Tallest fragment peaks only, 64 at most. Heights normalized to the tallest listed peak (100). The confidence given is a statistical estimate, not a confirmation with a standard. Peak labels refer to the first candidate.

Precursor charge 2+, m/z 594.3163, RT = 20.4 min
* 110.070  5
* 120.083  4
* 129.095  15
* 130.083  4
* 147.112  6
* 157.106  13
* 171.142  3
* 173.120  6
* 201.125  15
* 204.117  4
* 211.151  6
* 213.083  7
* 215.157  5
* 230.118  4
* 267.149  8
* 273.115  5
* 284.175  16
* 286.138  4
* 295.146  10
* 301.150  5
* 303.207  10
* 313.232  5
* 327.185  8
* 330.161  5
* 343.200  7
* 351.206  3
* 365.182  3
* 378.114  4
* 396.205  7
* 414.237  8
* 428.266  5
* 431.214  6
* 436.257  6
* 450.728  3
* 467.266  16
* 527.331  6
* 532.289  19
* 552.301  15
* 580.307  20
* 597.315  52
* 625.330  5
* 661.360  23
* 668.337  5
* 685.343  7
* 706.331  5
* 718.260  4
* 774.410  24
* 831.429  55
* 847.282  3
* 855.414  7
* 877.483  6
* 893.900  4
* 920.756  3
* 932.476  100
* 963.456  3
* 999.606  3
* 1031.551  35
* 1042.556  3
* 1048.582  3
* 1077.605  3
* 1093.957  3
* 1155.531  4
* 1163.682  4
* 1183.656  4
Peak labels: 932.476 y8; 831.429 y7; 1031.551 y9; 774.410 y6; 532.289 y4; 284.175 y2; 201.125 int. VT; 267.149 y2-NH3; 414.237 b5; 147.112 y1; 110.070 imm H; 120.083 imm F
Best hit: GVVTGIETFHK (98%)
Calculated monoisotopic mass: 1186.6346 Da
Error: -13.9 ppm
Intensity explained: 44%
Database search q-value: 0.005
Measured neutral mass: 1186.618 Da
Order not fixed by the main ion series: G1-V2, I6-E7, T8-F9

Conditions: Sample details: organism: Acanthamoeba castellanii; material: trophozoite cells; method: SDS-PAGE gel bands, nanoESI LC-MS/MS. Digestion: trypsin.